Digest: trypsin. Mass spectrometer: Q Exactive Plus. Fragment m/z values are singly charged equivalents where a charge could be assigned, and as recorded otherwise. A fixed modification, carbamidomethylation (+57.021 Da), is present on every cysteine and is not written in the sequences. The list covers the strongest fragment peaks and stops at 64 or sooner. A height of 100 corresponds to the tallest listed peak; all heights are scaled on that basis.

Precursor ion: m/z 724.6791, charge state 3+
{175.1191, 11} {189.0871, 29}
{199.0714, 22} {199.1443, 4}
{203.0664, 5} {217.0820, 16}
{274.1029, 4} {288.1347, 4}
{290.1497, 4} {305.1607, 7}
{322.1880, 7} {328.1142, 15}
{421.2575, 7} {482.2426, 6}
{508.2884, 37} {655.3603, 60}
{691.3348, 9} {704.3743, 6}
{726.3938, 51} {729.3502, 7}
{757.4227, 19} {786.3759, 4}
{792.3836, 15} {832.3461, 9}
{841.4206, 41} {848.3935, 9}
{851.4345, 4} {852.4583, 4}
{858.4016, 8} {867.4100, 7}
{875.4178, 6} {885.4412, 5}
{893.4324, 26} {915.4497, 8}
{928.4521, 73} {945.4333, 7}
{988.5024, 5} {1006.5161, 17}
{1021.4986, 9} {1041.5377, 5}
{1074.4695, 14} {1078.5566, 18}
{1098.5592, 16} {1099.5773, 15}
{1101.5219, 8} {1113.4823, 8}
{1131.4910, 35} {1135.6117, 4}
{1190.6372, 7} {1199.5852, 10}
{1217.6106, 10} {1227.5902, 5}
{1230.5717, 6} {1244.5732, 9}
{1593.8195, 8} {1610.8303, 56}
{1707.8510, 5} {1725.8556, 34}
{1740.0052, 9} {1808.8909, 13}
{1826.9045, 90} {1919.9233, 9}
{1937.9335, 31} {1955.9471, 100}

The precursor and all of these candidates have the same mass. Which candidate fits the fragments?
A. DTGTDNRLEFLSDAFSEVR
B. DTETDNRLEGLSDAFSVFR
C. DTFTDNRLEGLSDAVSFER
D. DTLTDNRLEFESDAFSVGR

Choose B, DTETDNRLEGLSDAFSVFR. Series b and y, matched ions: 4 for A, 21 for B, 5 for C and 3 for D.

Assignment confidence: confident, 99%
Assignments:
| m/z | ion |
|---|---|
| 175.1191 | y1 |
| 189.0871 | a2 |
| 199.0714 | b2-H2O |
| 203.0664 | int. SD |
| 217.0820 | b2 |
| 274.1029 | int. SDA |
| 305.1607 | y2-NH3 |
| 322.1880 | y2 |
| 328.1142 | b3-H2O |
| 421.2575 | y3 |
| 508.2884 | y4 |
| 655.3603 | y5 |
| 726.3938 | y6 |
| 832.3461 | b7 |
| 841.4206 | y7 |
| 928.4521 | y8 |
| 945.4333 | b8 |
| 1041.5377 | y9 |
| 1074.4695 | b9 |
| 1098.5592 | y10 |
| 1113.4823 | b10-H2O |
| 1131.4910 | b10 |
| 1227.5902 | y11 |
| 1244.5732 | b11 |
| 1610.8303 | y14 |
| 1707.8510 | y15-H2O |
| 1725.8556 | y15 |
| 1808.8909 | y16-H2O |
| 1826.9045 | y16 |
| 1937.9335 | y17-H2O |
| 1955.9471 | y17 |